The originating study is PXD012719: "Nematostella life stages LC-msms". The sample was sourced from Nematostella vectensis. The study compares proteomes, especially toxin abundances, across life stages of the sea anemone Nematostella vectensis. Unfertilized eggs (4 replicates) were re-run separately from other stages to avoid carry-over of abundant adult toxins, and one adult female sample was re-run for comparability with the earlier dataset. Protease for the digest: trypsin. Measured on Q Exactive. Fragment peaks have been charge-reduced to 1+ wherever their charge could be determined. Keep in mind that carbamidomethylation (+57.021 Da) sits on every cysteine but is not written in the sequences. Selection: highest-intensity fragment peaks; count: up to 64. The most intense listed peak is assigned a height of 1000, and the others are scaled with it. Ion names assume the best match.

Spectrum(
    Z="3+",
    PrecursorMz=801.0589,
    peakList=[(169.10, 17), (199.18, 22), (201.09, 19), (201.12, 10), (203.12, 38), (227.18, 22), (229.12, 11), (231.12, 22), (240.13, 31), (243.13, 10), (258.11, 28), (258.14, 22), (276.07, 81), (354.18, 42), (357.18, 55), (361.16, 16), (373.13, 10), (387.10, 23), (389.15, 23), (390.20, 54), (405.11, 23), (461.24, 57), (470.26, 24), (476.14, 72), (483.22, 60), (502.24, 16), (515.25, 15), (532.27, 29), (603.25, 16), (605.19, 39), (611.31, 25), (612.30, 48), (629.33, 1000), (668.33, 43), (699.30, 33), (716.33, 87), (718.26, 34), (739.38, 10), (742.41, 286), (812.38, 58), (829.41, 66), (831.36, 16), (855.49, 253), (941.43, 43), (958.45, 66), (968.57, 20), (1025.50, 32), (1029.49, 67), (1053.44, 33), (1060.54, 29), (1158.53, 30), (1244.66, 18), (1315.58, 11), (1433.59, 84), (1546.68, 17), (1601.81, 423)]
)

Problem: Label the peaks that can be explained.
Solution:
  169.10 int PA
  199.18 int LL-CO
  201.09 int EA
  201.12 int VE-CO
  203.12 a2
  227.18 int LL
  229.12 int VE
  231.12 b2
  240.13 int PAA
  243.13 int LE
  258.14 y2-H2O
  276.07 int CD
  354.18 int PAAN
  357.18 int ENL
  373.13 int EEN
  387.10 int ECD-H2O
  389.15 int CDI
  390.20 y3
  405.11 int ECD
  461.24 y4
  470.26 int ENLL
  476.14 int AECD
  483.22 int PAANE
  502.24 int CDIL
  515.25 y5-NH3
  532.27 y5
  603.25 b5
  611.31 y6-H2O
  612.30 y6-NH3
  629.33 y6
  699.30 b6-NH3
  716.33 b6
  742.41 y7
  812.38 b7-NH3
  829.41 b7
  855.49 y8
  941.43 b8-NH3
  958.45 b8
  968.57 y9
  1029.49 b9
  1158.53 b10
  1433.59 b12
  1546.68 b13

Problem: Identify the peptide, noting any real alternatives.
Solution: MVEENLLEAECDILIPAANEK
Match confidence: very strong, 99%

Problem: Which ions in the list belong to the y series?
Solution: y3, y4, y5, y6, y7, y8 and y9.